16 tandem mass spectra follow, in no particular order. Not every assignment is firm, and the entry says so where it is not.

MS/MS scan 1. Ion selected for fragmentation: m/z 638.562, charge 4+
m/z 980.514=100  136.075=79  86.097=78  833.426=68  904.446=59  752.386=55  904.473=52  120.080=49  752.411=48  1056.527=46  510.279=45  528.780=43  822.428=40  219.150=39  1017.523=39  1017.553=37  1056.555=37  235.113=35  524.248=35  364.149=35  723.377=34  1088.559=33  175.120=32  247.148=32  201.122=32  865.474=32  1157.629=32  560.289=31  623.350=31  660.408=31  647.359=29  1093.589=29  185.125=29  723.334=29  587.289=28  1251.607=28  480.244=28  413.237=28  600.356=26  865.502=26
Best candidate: VFTSSTISGGYAEYALAADHTVYK, 90%
Calculated mass: 2550.2278 Da; Backbone bonds with an ion: 6 of 23; Source protein: Quinone oxidoreductase (CRYZ, Q08257); Order taken from the database: V1-F2, T3-Y14, A18-D19, H20-K24
Annotated peaks: y5 at 647.359, y7 at 833.426, y8 at 904.446, y9 at 1017.523, y10 at 1088.559, b2 at 247.148, a2 at 219.150, internal-YAE at 364.149, L/I immonium at 86.097, F immonium at 120.080, Y immonium at 136.075

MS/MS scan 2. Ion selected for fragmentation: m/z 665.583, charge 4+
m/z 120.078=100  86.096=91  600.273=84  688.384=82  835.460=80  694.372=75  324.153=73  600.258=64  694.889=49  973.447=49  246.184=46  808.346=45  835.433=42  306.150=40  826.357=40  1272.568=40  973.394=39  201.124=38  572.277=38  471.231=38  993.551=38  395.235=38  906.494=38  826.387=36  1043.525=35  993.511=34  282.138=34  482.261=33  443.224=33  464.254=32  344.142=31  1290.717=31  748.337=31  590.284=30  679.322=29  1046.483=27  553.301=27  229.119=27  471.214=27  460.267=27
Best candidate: EPPPEFEFIADPPSISAFDLDVVK, 90%
Calculated mass: 2658.3105 Da; Backbone bonds with an ion: 10 of 23; Source protein: Splicing factor 3A subunit 1 (SF3A1, Q15459); Order taken from the database: E1-P3, P4-E7, I9-D11, P13-I15, D19-V22, V23-K24
Annotated peaks: y2 at 246.184, y6 at 688.384, y7 at 835.460, y8 at 906.494, y9 at 993.511, y12 at 1290.717, y13^2 at 694.372, b3 at 324.153, b7 at 826.357, b8 at 973.447, b11 at 1272.568, y16-NH3^2 at 835.433, b3-H2O at 306.150, b7-H2O at 808.346, internal-SI at 201.124, internal-DL at 229.119, internal-DLD at 344.142, internal-PPSIS at 482.261, L/I immonium at 86.096, F immonium at 120.078

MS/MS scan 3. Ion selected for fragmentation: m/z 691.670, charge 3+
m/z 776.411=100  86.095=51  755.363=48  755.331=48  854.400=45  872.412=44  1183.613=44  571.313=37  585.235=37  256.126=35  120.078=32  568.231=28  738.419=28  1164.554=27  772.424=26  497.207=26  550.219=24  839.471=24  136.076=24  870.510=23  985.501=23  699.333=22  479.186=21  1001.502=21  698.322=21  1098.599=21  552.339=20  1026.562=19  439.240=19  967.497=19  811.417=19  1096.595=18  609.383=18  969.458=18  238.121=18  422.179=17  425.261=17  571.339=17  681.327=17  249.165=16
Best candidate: (pyro)-QSGGTTALPLYFVGLYC(cam)DK, 90%
Calculated mass: 2071.9925 Da; Backbone bonds with an ion: 6 of 18; Source protein: Large ribosomal subunit protein mL44 (MRPL44, Q9H9J2); Order taken from the database: Q1-L8, P9-L10, Y11-F12, Y16-K19
Annotated peaks: y4 at 585.235, y5 at 698.322, y6 at 755.331, y7 at 854.400, y9 at 1164.554, b8 at 699.333, b6-H2O at 497.207, b7-H2O at 568.231, b8-H2O at 681.327, L/I immonium at 86.095, F immonium at 120.078, Y immonium at 136.076

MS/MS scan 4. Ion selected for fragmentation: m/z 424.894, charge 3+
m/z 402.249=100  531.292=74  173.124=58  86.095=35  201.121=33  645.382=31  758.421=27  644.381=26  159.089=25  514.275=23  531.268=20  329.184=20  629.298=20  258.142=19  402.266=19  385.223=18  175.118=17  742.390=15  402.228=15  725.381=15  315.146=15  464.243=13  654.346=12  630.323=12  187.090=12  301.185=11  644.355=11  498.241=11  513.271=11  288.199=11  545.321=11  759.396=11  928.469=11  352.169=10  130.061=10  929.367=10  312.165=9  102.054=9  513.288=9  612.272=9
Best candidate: SLGAWNLENLR, 99%
Calculated mass: 1271.6622 Da; Backbone bonds with an ion: 9 of 10; Source protein: Nestin (NES, P48681); Order taken from the database: S1-L2
Annotated peaks: y1 at 175.118, y2 at 288.199, y3 at 402.249, y4 at 531.292, y5 at 644.381, y6 at 758.421, b2 at 201.121, b3 at 258.142, b4 at 329.184, b6 at 629.298, b7 at 742.390, y3-NH3 at 385.223, y4-H2O at 513.271, y7-NH3^2 at 464.243, b6-NH3 at 612.272, a4 at 301.185, internal-GAW at 315.146, L/I immonium at 86.095, E immonium at 102.054, W immonium at 159.089

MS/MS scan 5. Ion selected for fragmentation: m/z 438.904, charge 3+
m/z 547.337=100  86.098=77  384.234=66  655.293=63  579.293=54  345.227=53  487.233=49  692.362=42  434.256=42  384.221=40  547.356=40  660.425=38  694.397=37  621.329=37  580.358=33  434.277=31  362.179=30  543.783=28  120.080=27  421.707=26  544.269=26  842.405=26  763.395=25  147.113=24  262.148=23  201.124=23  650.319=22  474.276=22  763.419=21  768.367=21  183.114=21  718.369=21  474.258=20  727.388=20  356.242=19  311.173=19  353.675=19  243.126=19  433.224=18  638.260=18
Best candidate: FHQNQLLSSLK, 90%
Calculated mass: 1313.7092 Da; Backbone bonds with an ion: 4 of 10; Source protein: mRNA decay activator protein ZFP36L1 (ZFP36L1, Q07352); Order taken from the database: F1-Q5, S8-L10
Annotated peaks: y1 at 147.113, y4 at 434.256, y5 at 547.337, y6 at 660.425, b5 at 655.293, b6 at 768.367, b5-NH3 at 638.260, precursor-NH3^3 at 433.224, L/I immonium at 86.098, F immonium at 120.080

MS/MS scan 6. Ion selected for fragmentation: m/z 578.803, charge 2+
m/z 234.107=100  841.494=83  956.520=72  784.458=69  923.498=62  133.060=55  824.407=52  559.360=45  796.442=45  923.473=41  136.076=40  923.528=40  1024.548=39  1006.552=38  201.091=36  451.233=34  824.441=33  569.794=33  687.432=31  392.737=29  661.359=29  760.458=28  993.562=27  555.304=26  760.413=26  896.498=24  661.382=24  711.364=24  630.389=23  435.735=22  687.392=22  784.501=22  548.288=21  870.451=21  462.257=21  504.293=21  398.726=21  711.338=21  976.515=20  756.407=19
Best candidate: AEDGPGASLALR, 90%
Calculated mass: 1155.5884 Da; Backbone bonds with an ion: 5 of 11; Source protein: Obscurin-like protein 1 (OBSL1, O75147); Order taken from the database: A1-E2, P5-G6, S8-R12
Annotated peaks: y5 at 559.360, y6 at 630.389, y8 at 784.458, y8^2 at 392.737, y9 at 841.494, y10 at 956.520, b2 at 201.091, precursor-H2O^2 at 569.794

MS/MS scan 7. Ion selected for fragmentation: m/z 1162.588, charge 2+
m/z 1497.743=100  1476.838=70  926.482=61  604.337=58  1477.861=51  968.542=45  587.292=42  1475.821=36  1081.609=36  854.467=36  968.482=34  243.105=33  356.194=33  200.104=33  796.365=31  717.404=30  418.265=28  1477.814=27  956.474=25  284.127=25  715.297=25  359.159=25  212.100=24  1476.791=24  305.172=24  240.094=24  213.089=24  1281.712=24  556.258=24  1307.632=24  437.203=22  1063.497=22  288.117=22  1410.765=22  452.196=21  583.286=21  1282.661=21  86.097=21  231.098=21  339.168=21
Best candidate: AQTEGINISEEALNHLGEIGTK, 90%
Calculated mass: 2323.1656 Da; Backbone bonds with an ion: 7 of 21; Source protein: RuvB-like 1 (RUVBL1, Q9Y265); Order taken from the database: A1-Q2, T3-I8, S9-A12, L13-N14, G17-E18, I19-K22
Annotated peaks: y4 at 418.265, y6 at 604.337, y7 at 717.404, y8 at 854.467, y10 at 1081.609, y14 at 1497.743, b2 at 200.104, y6-NH3 at 587.292, b3-NH3 at 284.127, internal-TEG at 288.117, L/I immonium at 86.097

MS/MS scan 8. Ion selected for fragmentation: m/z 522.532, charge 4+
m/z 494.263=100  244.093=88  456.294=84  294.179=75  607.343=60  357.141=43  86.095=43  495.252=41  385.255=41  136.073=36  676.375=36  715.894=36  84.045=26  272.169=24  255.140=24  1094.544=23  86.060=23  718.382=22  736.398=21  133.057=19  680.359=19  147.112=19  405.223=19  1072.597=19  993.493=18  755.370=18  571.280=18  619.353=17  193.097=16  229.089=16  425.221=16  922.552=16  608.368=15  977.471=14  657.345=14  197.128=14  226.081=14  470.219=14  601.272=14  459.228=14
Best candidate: NTLTNIAMRPGLEGYALPR, 90%
Calculated mass: 2086.0993 Da; Backbone bonds with an ion: 8 of 18; Source protein: DNA replication licensing factor MCM5 (MCM5, P33992); Order taken from the database: N1-I6, M8-R9, P10-E13, P18-R19
Annotated peaks: y2 at 272.169, y3 at 385.255, y4 at 456.294, y5 at 619.353, y6 at 676.375, y10 at 1072.597, y12^2 at 680.359, y13^2 at 715.894, b6 at 657.345, E-H2O immonium at 84.045, L/I immonium at 86.095

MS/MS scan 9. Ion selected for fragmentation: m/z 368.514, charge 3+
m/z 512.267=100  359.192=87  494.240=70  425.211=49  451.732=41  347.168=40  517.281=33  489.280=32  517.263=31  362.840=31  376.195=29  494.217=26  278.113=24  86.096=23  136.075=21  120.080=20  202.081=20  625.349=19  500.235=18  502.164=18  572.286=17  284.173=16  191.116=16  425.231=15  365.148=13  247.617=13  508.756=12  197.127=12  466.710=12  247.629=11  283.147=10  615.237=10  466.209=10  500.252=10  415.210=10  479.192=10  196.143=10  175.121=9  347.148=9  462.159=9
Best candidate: SNYNLPMHK, 99%
Calculated mass: 1102.5230 Da; Backbone bonds with an ion: 7 of 8; Source protein: Large ribosomal subunit protein uL4 (RPL4, P36578); Order taken from the database: H8-K9
Annotated peaks: y2 at 284.173, y3 at 415.210, y4 at 512.267, y5 at 625.349, y7^2 at 451.732, y8^2 at 508.756, b2 at 202.081, b3 at 365.148, b4 at 479.192, y8-NH3^2 at 500.235, b4-NH3 at 462.159, precursor-NH3^3 at 362.840, L/I immonium at 86.096, Y immonium at 136.075

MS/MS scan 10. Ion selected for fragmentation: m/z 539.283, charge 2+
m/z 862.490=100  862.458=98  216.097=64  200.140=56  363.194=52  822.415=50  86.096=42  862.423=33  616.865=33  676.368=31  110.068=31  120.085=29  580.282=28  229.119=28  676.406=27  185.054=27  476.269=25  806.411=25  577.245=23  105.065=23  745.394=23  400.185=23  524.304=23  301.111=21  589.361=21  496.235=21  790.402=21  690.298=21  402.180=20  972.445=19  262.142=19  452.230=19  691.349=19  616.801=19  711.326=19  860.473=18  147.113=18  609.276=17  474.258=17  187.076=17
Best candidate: SQWSLLSEK, 99%
Calculated mass: 1076.5502 Da; Backbone bonds with an ion: 6 of 8; Source protein: Histone-lysine N-methyltransferase NSD2 (NSD2, O96028); Order taken from the database: S1-Q2, S7-E8
Annotated peaks: y1 at 147.113, y3 at 363.194, y4 at 476.269, y5 at 589.361, y7 at 862.458, b2 at 216.097, b3 at 402.180, L/I immonium at 86.096

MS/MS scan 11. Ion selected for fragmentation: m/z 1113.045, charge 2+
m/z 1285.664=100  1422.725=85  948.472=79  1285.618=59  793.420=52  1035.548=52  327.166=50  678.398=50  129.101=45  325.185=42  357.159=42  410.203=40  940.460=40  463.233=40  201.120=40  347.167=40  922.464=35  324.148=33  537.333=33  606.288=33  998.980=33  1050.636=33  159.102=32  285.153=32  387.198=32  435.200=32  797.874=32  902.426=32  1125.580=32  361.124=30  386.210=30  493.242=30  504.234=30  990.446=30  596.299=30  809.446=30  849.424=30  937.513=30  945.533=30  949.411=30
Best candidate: DITPQTFHSYLEDIINYR, 90%
Calculated mass: 2224.0800 Da; Backbone bonds with an ion: 8 of 17; Source protein: Chromatin remodeling regulator CECR2 (CECR2, Q9BXF3); Order taken from the database: D1-I2, P4-F7, S9-Y10, I14-R18
Annotated peaks: y5 at 678.398, y6 at 793.420, y7 at 922.464, y8 at 1035.548, y10 at 1285.664, y11 at 1422.725, y15^2 at 948.472, y16^2 at 998.980, b8 at 940.460, y3-NH3 at 435.200, b11-H2O at 1285.618, a2 at 201.120, internal-TPQ at 327.166

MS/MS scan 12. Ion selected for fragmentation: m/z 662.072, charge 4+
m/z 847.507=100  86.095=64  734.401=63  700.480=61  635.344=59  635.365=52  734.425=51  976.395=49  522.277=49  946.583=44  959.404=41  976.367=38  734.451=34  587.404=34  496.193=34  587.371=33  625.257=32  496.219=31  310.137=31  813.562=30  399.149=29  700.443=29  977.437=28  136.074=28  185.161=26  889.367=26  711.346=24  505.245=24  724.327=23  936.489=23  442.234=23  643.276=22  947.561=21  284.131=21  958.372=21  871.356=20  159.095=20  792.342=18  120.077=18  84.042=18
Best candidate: IYSHDGTDSPPDADEVVIVLNNFK, 90%
Calculated mass: 2644.2657 Da; Backbone bonds with an ion: 9 of 23; Source protein: UDP-glucose:glycoprotein glucosyltransferase 1 (UGGT1, Q9NYU2); Order taken from the database: I1-T7, P10-D12, A13-V16, N21-K24
Annotated peaks: y4 at 522.277, y5 at 635.344, y6 at 734.425, y7 at 847.507, y8 at 946.583, y17^2 at 936.489, b8 at 889.367, b9 at 976.395, b12^2 at 643.276, y4-NH3 at 505.245, b8-H2O at 871.356, b9-H2O at 958.372, L/I immonium at 86.095, Y immonium at 136.074

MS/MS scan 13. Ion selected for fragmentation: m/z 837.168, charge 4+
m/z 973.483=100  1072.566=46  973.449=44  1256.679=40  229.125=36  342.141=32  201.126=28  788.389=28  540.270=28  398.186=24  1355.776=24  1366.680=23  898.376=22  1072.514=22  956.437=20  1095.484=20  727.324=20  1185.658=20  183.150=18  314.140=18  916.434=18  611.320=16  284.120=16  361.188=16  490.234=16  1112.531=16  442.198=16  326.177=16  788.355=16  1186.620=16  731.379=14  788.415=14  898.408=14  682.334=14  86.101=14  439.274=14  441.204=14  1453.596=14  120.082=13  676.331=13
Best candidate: VEPIPWNQAEGDLTPDEVVALVGQGLQEGER, 90%
Calculated mass: 3344.6525 Da; Backbone bonds with an ion: 8 of 30; Source protein: Adenosine deaminase (ADA, P00813); Order taken from the database: V1-E2, I4-V19, A20-L21, G23-G25, L26-Q27, G29-R31
Annotated peaks: y3 at 361.188, y4 at 490.234, y6 at 731.379, y9 at 973.483, y10 at 1072.566, y12 at 1256.679, b2 at 229.125, b3 at 326.177, a2 at 201.126, internal-TPD at 314.140, internal-PWN at 398.186, internal-PDEV at 441.204, internal-PDEVV at 540.270

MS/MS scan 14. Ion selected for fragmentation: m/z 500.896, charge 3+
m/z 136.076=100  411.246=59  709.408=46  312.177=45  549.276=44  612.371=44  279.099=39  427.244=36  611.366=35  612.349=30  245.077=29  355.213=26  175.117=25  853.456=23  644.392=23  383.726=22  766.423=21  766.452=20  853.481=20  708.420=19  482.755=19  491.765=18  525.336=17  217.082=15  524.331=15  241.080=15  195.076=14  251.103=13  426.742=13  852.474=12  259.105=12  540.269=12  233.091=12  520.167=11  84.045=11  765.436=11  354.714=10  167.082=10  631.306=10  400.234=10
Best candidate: MESGDEAAIERHR, 90%
Calculated mass: 1499.6787 Da; Backbone bonds with an ion: 4 of 12; Source protein: Ribonuclease H2 subunit C (RNASEH2C, Q8TDP1); Order taken from the database: M1-D5, A7-R11
Annotated peaks: y1 at 175.117, y2 at 312.177, y7 at 852.474, y7^2 at 426.742, b5 at 520.167, y8-NH3^2 at 482.755, y9-NH3^2 at 540.269, a2 at 233.091, E-H2O immonium at 84.045

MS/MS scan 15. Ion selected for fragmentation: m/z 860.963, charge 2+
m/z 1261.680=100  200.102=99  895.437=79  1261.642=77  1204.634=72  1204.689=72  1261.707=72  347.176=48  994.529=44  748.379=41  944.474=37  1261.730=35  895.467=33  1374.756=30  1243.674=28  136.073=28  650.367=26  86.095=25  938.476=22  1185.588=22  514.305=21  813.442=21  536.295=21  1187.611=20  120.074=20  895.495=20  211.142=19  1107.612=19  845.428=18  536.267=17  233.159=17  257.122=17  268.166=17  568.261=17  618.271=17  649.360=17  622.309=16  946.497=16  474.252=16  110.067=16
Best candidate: AQFIGPLVFGGMNLTR, 99%
Calculated mass: 1719.9130 Da; Backbone bonds with an ion: 8 of 15; Source protein: Phosducin-like protein 3 (PDCL3, Q9H2J4); Order taken from the database: A1-Q2, G10-R16
Annotated peaks: y7 at 748.379, y8 at 895.437, y9 at 994.529, y10 at 1107.612, y11 at 1204.634, y12 at 1261.680, y13 at 1374.756, b2 at 200.102, b3 at 347.176, y11-NH3 at 1187.611, y12-H2O at 1243.674, internal-IGP at 268.166, internal-PLVFG at 514.305, L/I immonium at 86.095

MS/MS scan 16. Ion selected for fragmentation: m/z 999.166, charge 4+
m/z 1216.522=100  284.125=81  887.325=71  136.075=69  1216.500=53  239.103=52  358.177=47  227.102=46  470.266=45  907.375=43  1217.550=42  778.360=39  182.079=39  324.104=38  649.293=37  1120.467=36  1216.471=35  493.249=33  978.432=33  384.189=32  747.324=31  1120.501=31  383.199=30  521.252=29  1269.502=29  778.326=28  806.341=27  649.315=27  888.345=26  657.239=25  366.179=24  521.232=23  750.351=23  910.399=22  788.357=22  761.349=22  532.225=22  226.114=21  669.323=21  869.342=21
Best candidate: YC(cam)PQGTVADGAPSGTGDC(cam)PDPGEVPEYPPYYQEEAGY, 60%
Annotated peaks: y1 at 182.079, y2 at 239.103, y10 at 1216.522, b2 at 324.104, b7 at 806.341, b11 at 1120.467, internal-PGE at 284.125, internal-YPP at 358.177, internal-PQGT at 384.189, internal-PPYYQ at 649.293, Y immonium at 136.075

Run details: Sample species: Homo sapiens. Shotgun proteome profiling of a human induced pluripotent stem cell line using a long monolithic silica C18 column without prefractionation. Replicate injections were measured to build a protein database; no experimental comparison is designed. Protease for the digest: trypsin. Run on TripleTOF 5600.